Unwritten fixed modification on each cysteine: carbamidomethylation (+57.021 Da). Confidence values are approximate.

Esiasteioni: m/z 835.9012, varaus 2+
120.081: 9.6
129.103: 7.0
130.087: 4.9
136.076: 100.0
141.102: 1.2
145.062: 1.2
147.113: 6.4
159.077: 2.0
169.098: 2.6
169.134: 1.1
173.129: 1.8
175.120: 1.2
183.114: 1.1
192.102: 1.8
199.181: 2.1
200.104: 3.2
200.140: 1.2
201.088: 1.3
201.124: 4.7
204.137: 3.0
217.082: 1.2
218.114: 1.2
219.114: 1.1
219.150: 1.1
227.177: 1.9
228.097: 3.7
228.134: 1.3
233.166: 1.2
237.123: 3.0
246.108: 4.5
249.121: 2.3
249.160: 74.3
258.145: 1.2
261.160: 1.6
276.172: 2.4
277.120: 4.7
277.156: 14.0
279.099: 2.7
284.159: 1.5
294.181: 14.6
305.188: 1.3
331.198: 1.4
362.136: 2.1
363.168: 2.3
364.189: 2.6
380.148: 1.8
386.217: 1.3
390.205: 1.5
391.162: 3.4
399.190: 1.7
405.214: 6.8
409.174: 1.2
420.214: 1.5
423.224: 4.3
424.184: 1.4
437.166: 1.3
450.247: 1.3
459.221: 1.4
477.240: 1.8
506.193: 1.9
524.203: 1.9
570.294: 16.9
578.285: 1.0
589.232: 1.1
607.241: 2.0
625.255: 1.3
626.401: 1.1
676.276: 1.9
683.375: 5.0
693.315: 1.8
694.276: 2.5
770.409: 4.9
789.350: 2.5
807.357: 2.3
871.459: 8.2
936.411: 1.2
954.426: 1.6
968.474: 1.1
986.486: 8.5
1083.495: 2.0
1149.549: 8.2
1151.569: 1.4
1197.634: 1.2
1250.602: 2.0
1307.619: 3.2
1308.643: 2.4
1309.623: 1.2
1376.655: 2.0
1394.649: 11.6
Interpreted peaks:
y_1	147.113
y_2	294.181
y_3	423.224
y_4	570.294
y_5	683.375
y_6	770.409
y_7	871.459
y_8	986.486
y_9	1149.549
y_10	1250.602
y_11	1307.619
y_12	1394.649
b_2	277.156
b_3	364.189
y_1-H2O	129.103
y_1-NH3	130.087
y_2-H2O	276.172
y_3-H2O	405.214
y_8-H2O	968.474
b_10-H2O	1083.495
a_2	249.160
internal SG	145.062
internal GT	159.077
internal IS-CO	173.129
internal IS-H2O	183.114
internal IS	201.124
internal DT	217.082
internal SGT-H2O	228.097
internal IF-CO	233.166
internal SGT	246.108
internal ISG	258.145
internal IF	261.160
internal FE	277.120
internal YD	279.099
internal TYD-H2O	362.136
internal TYD	380.148
internal IFE	390.205
internal SGTY	409.174
internal GTYD	437.166
imm F	120.081
imm Y	136.076
Leading candidate: YISGTYDTSIFEFK, confident
Molecular formula: C79H111N15O25; Calculated monoisotopic mass: 1669.7876 Da; Precursor error: +0.2 ppm; Cleavages seen: 12 of 13; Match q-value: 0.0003; Residues the ladder does not order: Y1-I2

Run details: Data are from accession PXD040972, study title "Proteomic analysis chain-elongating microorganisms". Sample details: organism: Clostridium kluyveri-dominated enrichment culture; material: cell pellet; medium: mineral medium. The proteins were cleaved with trypsin. The fragmentation method was HCD, and the measurements were made on Q Exactive.